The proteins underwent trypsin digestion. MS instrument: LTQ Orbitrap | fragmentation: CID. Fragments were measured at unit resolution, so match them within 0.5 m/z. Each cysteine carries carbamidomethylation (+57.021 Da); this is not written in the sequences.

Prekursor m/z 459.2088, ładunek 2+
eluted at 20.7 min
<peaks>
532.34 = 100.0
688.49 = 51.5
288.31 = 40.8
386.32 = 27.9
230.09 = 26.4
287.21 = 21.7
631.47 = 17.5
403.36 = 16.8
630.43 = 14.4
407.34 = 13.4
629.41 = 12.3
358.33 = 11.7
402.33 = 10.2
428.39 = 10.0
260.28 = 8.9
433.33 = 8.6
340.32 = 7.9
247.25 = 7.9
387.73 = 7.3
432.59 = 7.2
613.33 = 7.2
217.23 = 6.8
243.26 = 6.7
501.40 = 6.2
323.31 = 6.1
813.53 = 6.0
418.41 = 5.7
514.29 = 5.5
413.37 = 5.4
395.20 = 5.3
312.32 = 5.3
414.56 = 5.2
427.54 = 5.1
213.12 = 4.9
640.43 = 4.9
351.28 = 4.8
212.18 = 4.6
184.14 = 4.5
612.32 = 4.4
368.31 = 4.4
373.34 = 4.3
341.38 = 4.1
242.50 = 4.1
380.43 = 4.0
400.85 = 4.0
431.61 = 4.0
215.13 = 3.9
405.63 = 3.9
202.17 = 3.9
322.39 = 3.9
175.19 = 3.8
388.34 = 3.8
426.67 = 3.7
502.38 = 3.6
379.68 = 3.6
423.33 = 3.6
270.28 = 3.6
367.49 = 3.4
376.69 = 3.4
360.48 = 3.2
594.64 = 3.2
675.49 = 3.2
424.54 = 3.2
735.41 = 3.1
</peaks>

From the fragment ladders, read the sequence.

From precursor m/z 459.2088 and charge 2+, the neutral mass comes to 916.403 Da.

With water plus a proton (19.018) as the starting point, the y ladder from the C-terminus reads:
y1 175.19: +156.17 = R
y2 288.31: +113.12 = L/I
y3 403.36: +115.05 = D
y4 532.34: +128.98 = E
y5 631.47: +99.13 = V
y6 688.49: +57.02 = G
Subtract the last y ion from the whole peptide (MH+): 228.92 = tentatively D + N, or K/Q + T, order unknown

We read the b series from the N-terminus, starting from a proton (1.007):
b2 230.09: +229.08 = tentatively D + N, or K/Q + T, order unknown
b3 287.21: +57.12 = G
b4 386.32: +99.11 = V
b6 630.43: +244.11 = tentatively D + E, or F + P, or L/I + M, or M(+15.99) + P, order unknown
Difference between MH+ less water and the last b ion: 268.97 = tentatively L/I + R, order unknown

These steps get as far as [229.08]GVEDLR, leaving the gaps open. Leu and Ile weigh the same, so both are written L.

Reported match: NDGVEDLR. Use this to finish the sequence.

ND weighs 229.070, for the gap of 229.08.
The peptide's calculated mass is 916.425 Da.

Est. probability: 0.99
Labelled peaks: 175.19: y1 | 288.31: y2 | 403.36: y3 | 532.34: y4 | 631.47: y5 | 688.49: y6 | 402.33: y7^2+ | 230.09: b2 | 287.21: b3 | 386.32: b4 | 630.43: b6 | 212.18: b2-18 | 213.12: b2-17 | 368.31: b4-18 | 612.32: b6-18 | 613.33: b6-17 | 202.17: a2 | 358.33: a4